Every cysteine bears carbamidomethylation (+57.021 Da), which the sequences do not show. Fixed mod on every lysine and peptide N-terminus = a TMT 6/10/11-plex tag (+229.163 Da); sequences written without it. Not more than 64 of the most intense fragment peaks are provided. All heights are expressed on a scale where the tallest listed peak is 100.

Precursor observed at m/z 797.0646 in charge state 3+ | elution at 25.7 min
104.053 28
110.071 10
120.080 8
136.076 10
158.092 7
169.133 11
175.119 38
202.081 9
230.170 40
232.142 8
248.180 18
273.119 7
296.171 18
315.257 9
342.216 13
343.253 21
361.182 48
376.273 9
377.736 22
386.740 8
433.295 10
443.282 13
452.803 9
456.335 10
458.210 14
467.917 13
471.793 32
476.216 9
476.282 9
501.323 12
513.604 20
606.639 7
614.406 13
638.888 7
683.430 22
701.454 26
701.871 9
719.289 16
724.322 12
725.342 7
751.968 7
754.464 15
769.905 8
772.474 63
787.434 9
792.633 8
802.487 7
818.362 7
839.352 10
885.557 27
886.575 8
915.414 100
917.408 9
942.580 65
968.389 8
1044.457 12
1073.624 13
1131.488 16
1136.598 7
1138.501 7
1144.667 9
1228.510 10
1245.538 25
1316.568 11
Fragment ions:
y1 +R	175.119
y3 +GE	361.182
y6 +NED	719.289
y7 +V	818.362
y8 +P	915.414
y8(2+)	458.210
y9 +E	1044.457
y10 +S	1131.488
y11 +N	1245.538
y12 +A	1316.568
b1 +I	343.253
b3 +AS	501.323
b4 +L	614.406
b6 +SA	772.474
b7 +L	885.557
b8 +G	942.580
b9 +M	1073.624
b10 +A	1144.667
y1-NH3	158.092
y11-NH3	1228.510
b5-H2O	683.430
b6-H2O	754.464
a1	315.257
internal-NS	202.081
internal-ANS	273.119
imm(M)	104.053
cleaved tag	230.170
Ranking:
  IASLSALGMANSEPVNEDGER	confident, 99%
Formula: C96[13C]4H166N27[15N]O37S | Calculated monoisotopic mass: 2388.1794 Da | Share of listed intensity explained: 61% | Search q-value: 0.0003 | Neutral mass: 2388.172 Da | Order not fixed by the main ion series: A2-S3, S5-A6, N16-D18, G19-E20

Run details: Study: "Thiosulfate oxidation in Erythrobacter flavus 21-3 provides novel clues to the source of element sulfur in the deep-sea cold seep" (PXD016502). The sample under study is from Qipengyuania flava. The sample: strain: 21-3; genome: CP032228; material: cells; genotype: wild type; medium: 2216E marine broth in artificial seawater. The protease used was trypsin. Instrument = Q Exactive Plus; fragmentation = HCD.